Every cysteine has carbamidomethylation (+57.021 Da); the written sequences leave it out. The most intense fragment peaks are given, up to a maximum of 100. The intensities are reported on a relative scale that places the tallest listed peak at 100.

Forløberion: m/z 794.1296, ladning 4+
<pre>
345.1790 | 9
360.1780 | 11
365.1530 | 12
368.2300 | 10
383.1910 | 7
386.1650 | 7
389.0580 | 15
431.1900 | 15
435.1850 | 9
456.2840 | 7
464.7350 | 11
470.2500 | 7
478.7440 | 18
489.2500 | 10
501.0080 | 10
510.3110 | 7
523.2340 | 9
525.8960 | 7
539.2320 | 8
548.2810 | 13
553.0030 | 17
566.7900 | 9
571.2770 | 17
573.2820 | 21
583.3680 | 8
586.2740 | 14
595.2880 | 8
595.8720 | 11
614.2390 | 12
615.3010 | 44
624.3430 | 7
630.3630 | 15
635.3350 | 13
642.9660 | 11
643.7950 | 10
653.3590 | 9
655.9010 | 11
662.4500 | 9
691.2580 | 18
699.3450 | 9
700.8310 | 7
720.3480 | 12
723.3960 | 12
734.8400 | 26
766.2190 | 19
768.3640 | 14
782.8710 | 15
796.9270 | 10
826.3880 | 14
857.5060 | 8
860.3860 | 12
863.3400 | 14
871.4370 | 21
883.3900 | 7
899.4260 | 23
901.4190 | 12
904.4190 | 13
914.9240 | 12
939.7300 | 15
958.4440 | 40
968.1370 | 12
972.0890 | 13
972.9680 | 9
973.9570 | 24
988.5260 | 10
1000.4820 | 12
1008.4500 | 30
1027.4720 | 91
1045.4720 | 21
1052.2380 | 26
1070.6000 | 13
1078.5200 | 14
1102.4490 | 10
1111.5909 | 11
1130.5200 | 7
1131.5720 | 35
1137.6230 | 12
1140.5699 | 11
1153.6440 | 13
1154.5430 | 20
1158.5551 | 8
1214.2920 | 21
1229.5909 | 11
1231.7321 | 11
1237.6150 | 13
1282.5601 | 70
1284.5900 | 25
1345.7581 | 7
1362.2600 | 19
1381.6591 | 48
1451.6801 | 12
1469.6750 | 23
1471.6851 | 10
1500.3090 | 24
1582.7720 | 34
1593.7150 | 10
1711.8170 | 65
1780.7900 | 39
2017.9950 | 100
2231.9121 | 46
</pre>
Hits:
#1 CLGYHLDVSLAFSEISVGAEFNKDDCVK [90%]
Mods: only the fixed ones | Calculated monoisotopic mass: 3172.4845 Da | Mass error: +1.5 ppm | Matched intensity: 30% | Backbone bonds with an ion: 8 of 27 | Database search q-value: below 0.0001 | Protein: Complement component C9 (C9, P02748) | Protein positions: 380-407 | Taxon: Homo sapiens | Observed mass: 3172.489 Da | Residues the ladder does not order: C1-V8, S13-I15, G18-K28
Assigned peaks: 431.1900 y7-17(2+), 435.1850 int AFSE, 523.2340 b9(2+), 615.3010 b11(2+), 734.8400 y13(2+), 782.8710 y14-17(2+), 860.3860 y7-18, 899.4260 y16(2+), 958.4440 b8, 972.9680 y17(2+), 1008.4500 y8-17, 1027.4720 b9-18, 1045.4720 b9, 1140.5699 b10-18, 1158.5551 b10, 1229.5909 b11, 1282.5601 y11, 1381.6591 y12, 1780.7900 y16-17

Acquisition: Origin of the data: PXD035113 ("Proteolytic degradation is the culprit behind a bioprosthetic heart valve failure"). The sample originates from Homo sapiens. Cleavage enzyme: trypsin. Mass spectrometer used: maXis.